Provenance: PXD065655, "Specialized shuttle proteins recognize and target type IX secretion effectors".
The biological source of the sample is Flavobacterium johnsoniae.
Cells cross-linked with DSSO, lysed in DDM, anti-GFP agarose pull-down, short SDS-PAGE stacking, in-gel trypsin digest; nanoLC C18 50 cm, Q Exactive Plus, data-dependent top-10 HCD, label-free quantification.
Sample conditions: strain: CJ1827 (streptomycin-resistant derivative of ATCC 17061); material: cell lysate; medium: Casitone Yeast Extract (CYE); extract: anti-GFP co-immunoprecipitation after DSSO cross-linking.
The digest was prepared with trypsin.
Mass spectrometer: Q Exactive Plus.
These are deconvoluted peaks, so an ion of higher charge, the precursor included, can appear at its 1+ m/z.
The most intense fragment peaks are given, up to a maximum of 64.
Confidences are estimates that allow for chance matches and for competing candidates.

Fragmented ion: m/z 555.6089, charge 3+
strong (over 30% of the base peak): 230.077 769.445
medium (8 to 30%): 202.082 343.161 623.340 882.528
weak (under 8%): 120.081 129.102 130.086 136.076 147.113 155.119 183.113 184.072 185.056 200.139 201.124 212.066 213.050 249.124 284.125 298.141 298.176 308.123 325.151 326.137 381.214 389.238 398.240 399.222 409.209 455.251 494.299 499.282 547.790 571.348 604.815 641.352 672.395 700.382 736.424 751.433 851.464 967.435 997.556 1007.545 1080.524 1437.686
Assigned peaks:
m/z 147.113: y1+ +K
m/z 409.209: y3+ +FD
m/z 967.435: y8+
m/z 1080.524: y9+ +L
m/z 604.815: y10++ +K
m/z 1437.686: y12+ +ND
m/z 129.102: y1-H2O+
m/z 130.086: y1-NH3+
m/z 325.151: b3-NH3+
m/z 200.139: a2+
m/z 120.081: imm(F)
Leading candidate: NLNDKLNSDELFDK (confidence 90%)
Modified residues: none | Elemental formula: C71H113N19O27 | Mass error: -0.3 ppm | Share of listed intensity explained: 9% | Bonds covered: 6 of 13 | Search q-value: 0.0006 | Source protein: Glutamyl-tRNA synthetase (SAMN05444388_108184, A0A1M5RKQ5) | Precursor neutral mass: 1663.805 Da | Residues whose order the peaks leave open: N1-L2, N3-D4, N7-L11, F12-D13